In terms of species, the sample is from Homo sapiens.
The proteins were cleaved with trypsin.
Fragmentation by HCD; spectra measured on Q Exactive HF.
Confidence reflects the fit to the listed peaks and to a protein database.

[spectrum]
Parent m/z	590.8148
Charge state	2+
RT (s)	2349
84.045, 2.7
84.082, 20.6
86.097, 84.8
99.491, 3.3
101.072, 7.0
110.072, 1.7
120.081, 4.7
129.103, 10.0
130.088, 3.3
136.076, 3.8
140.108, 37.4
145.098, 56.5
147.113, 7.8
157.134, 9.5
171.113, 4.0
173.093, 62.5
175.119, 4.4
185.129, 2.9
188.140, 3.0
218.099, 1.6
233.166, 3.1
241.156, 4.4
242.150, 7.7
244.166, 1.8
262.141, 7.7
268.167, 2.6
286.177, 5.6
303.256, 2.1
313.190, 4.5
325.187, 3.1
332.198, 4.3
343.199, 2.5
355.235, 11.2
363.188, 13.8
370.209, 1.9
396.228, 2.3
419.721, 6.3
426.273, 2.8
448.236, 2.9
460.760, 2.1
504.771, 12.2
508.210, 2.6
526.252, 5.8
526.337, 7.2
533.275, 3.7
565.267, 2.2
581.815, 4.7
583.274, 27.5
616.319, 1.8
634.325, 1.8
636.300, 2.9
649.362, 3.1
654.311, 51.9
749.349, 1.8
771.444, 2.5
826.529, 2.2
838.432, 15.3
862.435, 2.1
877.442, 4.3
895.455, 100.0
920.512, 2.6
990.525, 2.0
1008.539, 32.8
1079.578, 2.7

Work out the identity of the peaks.
895.455 y8 | 86.097 imm L/I | 173.093 b2 | 145.098 a2 | 654.311 y6 | 1008.539 y9 | 583.274 y5 | 84.082 imm K-NH3 | 838.432 y7 | 363.188 y3 | 504.771 y9^2 | 355.235 int. IGK(+56.03) | 129.103 y1-H2O | 157.134 int. AI-CO | 147.113 y1 | 242.150 int. GK(+56.03) | 262.141 y2 | 419.721 y7^2 | 526.252 y4 | 286.177 b3 | 581.815 precursor-H2O^2 | 313.190 int. GK(+56.03)A | 877.442 y8-H2O | 171.113 int. IG | 136.076 imm Y | 130.088 y1-NH3 | 325.187 b4-H2O | 185.129 int. AI | 448.236 y8^2 | 636.300 y6-H2O | 426.273 int. AIGK(+56.03) | 1079.578 y10 | 268.167 b3-H2O | 343.199 b4 | 565.267 y5-H2O | 990.525 y9-H2O | 370.209 int. GK(+56.03)AG

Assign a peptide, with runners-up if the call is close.
TAIGK(+56.03)AGYTDK [highly likely]